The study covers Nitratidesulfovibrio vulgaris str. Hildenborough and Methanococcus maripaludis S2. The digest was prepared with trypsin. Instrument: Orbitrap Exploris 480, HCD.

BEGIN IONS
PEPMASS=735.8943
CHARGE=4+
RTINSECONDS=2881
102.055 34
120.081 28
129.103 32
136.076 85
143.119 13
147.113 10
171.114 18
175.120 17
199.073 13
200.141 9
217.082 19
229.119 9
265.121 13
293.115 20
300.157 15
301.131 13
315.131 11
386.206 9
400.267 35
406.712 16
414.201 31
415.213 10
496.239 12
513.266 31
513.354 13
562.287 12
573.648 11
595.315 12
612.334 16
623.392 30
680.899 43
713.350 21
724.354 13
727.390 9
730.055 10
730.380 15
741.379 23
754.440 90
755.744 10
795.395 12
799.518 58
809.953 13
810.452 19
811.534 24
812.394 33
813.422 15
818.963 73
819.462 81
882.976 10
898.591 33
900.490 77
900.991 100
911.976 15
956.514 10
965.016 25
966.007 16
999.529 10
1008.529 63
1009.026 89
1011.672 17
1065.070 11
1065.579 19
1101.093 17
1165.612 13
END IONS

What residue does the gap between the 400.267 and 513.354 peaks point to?
gap=113.087; residue=leucine or isoleucine (L/I); residue mass=113.084

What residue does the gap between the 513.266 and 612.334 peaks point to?
The observed gap, 99.068, agrees with the residue mass of valine (V), 99.068.

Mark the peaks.
175.120  y1
400.267  y3
513.354  y4
799.518  y7
898.591  y8
1011.672  y9
623.392  y11(2+)
680.899  y12(2+)
754.440  y13(2+)
818.963  y14(2+)
900.490  y15(2+)
965.016  y16(2+)
1008.529  y17(2+)
1065.070  y18(2+)
171.114  b2
300.157  b3
414.201  b4
513.266  b5
612.334  b6
741.379  b7
809.953  y14-H2O(2+)
810.452  y14-NH3(2+)
956.514  y16-NH3(2+)
999.529  y17-H2O(2+)
496.239  b5-NH3
595.315  b6-NH3
724.354  b7-NH3
795.395  b8-NH3
143.119  a2
386.206  a4
199.073  internal-SE-H2O
217.082  internal-SE
229.119  internal-VE
265.121  internal-EY-CO
293.115  internal-EY
315.131  internal-AEN
102.055  imm(E)
120.081  imm(F)
136.076  imm(Y)
819.462  y14(2+) iso1
900.991  y15(2+) iso1
1009.026  y17(2+) iso1
1065.579  y18(2+) iso1

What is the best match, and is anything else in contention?
VAENVVEALSEYEFDSFLVGTKLPKR
Probability correct: 99%
Also possible: none

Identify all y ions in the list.
y1, y3, y4, y7, y8, y9, y11, y12, y13, y14, y15, y16, y17 and y18.

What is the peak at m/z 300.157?
The peak at m/z 300.157 belongs to b3, i.e. the first 3 residues (VAE), charge 1+.

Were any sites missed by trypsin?
The missed-cleavage count is 2, with no cut after K22 and K25.